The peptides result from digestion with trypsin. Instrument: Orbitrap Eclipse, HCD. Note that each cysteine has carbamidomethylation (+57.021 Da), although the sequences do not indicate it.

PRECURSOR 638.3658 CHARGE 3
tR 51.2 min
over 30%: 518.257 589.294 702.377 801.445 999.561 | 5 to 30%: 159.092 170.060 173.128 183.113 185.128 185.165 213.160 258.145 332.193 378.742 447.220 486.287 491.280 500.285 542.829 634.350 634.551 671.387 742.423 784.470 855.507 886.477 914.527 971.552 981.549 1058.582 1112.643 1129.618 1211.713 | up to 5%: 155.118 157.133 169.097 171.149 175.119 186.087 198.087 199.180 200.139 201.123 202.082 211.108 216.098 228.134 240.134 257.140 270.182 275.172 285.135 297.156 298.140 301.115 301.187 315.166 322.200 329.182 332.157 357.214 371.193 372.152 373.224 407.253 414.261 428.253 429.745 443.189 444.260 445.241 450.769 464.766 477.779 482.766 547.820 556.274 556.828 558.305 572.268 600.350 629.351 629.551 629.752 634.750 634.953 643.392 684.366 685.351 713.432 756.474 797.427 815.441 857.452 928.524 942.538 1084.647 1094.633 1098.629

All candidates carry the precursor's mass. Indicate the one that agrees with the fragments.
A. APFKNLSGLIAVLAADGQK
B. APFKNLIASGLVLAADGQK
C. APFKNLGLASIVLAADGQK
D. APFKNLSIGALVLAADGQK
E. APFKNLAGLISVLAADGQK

APFKNLIASGLVLAADGQK, choice B. The b and y ions that match come to 17 for A, 24 for B, 17 for C, 19 for D and 15 for E.

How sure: very high
Labelled peaks:
| m/z | ion |
|---|---|
| 157.133 | int(IA-CO) |
| 169.097 | b2 |
| 185.128 | int(IA) |
| 185.165 | int(LV-CO) |
| 186.087 | int(GQ) |
| 198.087 | int(ASG-H2O) |
| 200.139 | int(NL-CO) |
| 213.160 | int(LV) |
| 216.098 | int(ASG) |
| 228.134 | int(NL) |
| 258.145 | y2-NH3 |
| 270.182 | int(GLV) |
| 275.172 | y2 |
| 301.115 | int(DGQ) |
| 315.166 | y3-NH3 |
| 329.182 | int(IASG) |
| 332.193 | y3 |
| 357.214 | int(SGLV) |
| 371.193 | int(LAAD) |
| 372.152 | int(ADGQ) |
| 373.224 | int(PFK) |
| 428.253 | b8^2 |
| 444.260 | b4 |
| 447.220 | y4 |
| 491.280 | b10-H2O^2 |
| 500.285 | b10^2 |
| 518.257 | y5 |
| 547.820 | b11-H2O^2 |
| 556.828 | b11^2 |
| 558.305 | b5 |
| 572.268 | y6-NH3 |
| 589.294 | y6 |
| 600.350 | int(PFKNL) |
| 643.392 | a6 |
| 671.387 | b6 |
| 684.366 | y7-H2O |
| 685.351 | y7-NH3 |
| 702.377 | y7 |
| 713.432 | int(PFKNLI) |
| 756.474 | a7 |
| 784.470 | b7 |
| 801.445 | y8 |
| 855.507 | b8 |
| 914.527 | y9 |
| 942.538 | b9 |
| 971.552 | y10 |
| 981.549 | b10-H2O |
| 999.561 | b10 |
| 1058.582 | y11 |
| 1084.647 | a11 |
| 1094.633 | b11-H2O |
| 1112.643 | b11 |
| 1129.618 | y12 |
| 1211.713 | b12 |